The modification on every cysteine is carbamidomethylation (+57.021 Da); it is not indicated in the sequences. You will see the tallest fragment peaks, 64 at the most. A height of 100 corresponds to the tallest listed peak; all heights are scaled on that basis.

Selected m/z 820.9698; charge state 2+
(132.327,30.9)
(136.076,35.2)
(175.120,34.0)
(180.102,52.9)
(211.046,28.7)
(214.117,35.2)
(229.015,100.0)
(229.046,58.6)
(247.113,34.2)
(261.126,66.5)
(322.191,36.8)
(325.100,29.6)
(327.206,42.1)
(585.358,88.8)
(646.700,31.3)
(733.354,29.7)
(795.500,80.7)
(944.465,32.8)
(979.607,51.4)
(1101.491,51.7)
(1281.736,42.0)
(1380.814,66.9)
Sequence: LM[Oxidation]VSGSAALPLPVLEK
Certainty: 90%
Runners-up: none
Intensity explained: 43%
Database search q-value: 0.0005
Organism: Homo sapiens
Neutral mass: 1639.925 Da
Order taken from the database: L1-M2, S4-A7, P10-L11, P12-K16
Ions assigned:
(132.327,30.9) = n/a
(136.076,35.2) = n/a
(175.120,34.0) = n/a
(180.102,52.9) = n/a
(211.046,28.7) = n/a
(214.117,35.2) = n/a
(229.015,100.0) = n/a
(229.046,58.6) = n/a
(247.113,34.2) = M[Oxidation]V internal
(261.126,66.5) = b2+
(322.191,36.8) = n/a
(325.100,29.6) = n/a
(327.206,42.1) = n/a
(585.358,88.8) = y5+
(646.700,31.3) = n/a
(733.354,29.7) = b8+
(795.500,80.7) = y7+
(944.465,32.8) = n/a
(979.607,51.4) = y9+
(1101.491,51.7) = n/a
(1281.736,42.0) = y13+
(1380.814,66.9) = y14+

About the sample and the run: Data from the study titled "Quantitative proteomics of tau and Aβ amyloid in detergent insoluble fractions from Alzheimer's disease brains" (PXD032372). Sampled organism(s): Homo sapiens. The sample: material: frontal cortex; clinical group: Alzheimer's disease. Enzyme: trypsin. Instrument: Orbitrap Eclipse, HCD.